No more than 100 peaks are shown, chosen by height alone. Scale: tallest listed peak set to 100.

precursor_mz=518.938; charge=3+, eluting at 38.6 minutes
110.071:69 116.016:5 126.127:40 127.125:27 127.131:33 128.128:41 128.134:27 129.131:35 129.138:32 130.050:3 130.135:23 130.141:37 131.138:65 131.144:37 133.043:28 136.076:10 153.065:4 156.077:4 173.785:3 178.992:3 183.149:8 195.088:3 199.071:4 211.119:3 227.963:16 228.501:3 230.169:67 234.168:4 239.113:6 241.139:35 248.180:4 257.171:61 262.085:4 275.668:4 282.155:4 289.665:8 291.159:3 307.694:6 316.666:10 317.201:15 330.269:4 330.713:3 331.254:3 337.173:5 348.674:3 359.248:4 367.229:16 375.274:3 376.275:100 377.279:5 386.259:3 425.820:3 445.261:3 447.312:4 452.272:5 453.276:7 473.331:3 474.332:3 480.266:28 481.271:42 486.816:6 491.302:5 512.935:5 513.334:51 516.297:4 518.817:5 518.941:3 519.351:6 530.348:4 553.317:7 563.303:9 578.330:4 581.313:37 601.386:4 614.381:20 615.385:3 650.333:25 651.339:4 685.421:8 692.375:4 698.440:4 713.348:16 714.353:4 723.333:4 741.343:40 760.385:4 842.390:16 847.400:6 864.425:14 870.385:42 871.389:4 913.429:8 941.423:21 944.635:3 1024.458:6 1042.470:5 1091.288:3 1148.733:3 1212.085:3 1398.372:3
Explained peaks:
110.071  Imm-H
126.127  reporter ion
127.125  reporter ion
127.131  reporter ion
128.128  reporter ion
128.134  reporter ion
129.131  reporter ion
129.138  reporter ion
130.135  reporter ion
130.141  reporter ion
131.138  reporter ion
131.144  reporter ion
133.043  Imm-C(cam)
136.076  Imm-Y
211.119  internal TH-CO
230.169  whole tag
239.113  internal TH
257.171  y2++
262.085  internal TC(cam)
307.694  y3++
317.201  b1
359.248  y1-NH3
376.275  y1
377.279  y1 iso1
452.272  a2
480.266  b2
512.935  precursor-H2O+++
513.334  y2
518.941  precursor+++
553.317  a3
563.303  b3-H2O
581.313  b3
614.381  y3
615.385  y3 iso1
685.421  y4
713.348  a4
714.353  a4 iso1
723.333  b4-H2O
741.343  b4
842.390  a5
870.385  b5
871.389  b5 iso1
913.429  a6
941.423  b6
1024.458  b7-H2O
1042.470  b7
Best candidate: (tmt)-SYTC(cam)EATHK(tmt) (near certain, 99%)
Modified residues: a TMT 6/10/11-plex tag on the N-terminus, carbamidomethylation on C4 and a TMT 6/10/11-plex tag on K9
Elemental formula: C61[13C]8H109N15[15N]2O21S
Monoisotopic mass: 1553.7914 Da
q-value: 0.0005
Neutral mass: 1553.792 Da
Specificity: one end was not made by the enzyme
Residues whose order the peaks leave open: none

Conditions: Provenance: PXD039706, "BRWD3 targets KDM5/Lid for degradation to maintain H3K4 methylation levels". Biological source: Drosophila melanogaster. Experimental condition: material: embryos; time: 18-24 h after egg laying; extract: anti-HA immunoprecipitation; mixed conditions: BRWD3-HA IP and Oregon-R control IP, 3 replicates each. The protein sample was treated with trypsin for digestion. Acquired on Orbitrap Fusion with HCD.